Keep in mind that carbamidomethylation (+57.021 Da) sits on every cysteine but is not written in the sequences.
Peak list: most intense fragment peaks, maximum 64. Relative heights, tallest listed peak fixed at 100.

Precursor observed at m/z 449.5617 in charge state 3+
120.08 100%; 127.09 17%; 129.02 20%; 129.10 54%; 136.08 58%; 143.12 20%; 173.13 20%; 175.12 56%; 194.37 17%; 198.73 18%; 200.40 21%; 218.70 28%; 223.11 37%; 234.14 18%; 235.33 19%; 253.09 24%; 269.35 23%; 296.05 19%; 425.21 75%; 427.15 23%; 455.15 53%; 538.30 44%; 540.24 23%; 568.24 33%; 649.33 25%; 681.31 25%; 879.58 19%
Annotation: 175.12 y1+ +R; 425.21 y3+ +SY; 538.30 y4+ +L; 455.15 b4+; 568.24 b5+ +L; 681.31 b6+ +L; 649.33 y5-NH3+; 427.15 a4+; 540.24 a5+; 253.09 int DH; 136.08 Imm-Y
Putative IDs:
1) DSDHLLQLSYR [secure, 99%]
Mods: none
Elemental formula: C58H91N17O20
Calculated monoisotopic mass: 1345.6626 Da
Bond coverage: 6 of 10
Protein match: LPS-assembly protein LptD (imp, B4F2H9)
Location: 649-659
Organism: Proteus mirabilis
Order not shown by the fragments: D1-H4, S9-Y10

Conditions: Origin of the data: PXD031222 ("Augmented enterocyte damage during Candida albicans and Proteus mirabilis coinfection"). Organisms in this study: Candida albicans and Proteus mirabilis HI4320. The study asks why coinfection of enterocytes with Candida albicans and Proteus mirabilis causes more host cell damage than either microbe alone. For proteomics, P. mirabilis was grown in plain cell culture medium (KBM) or in Candida-conditioned KBM (CCM) for 5 h. Bacterial pellets (proteome) and supernatants (secretome) were analysed to compare hemolysin HpmA abundance. Sample details: strain: HI4320; medium: KBM cell culture medium; treatment: none (unconditioned medium); time: 5 h. The protease here was trypsin. The instrument was Q Exactive HF.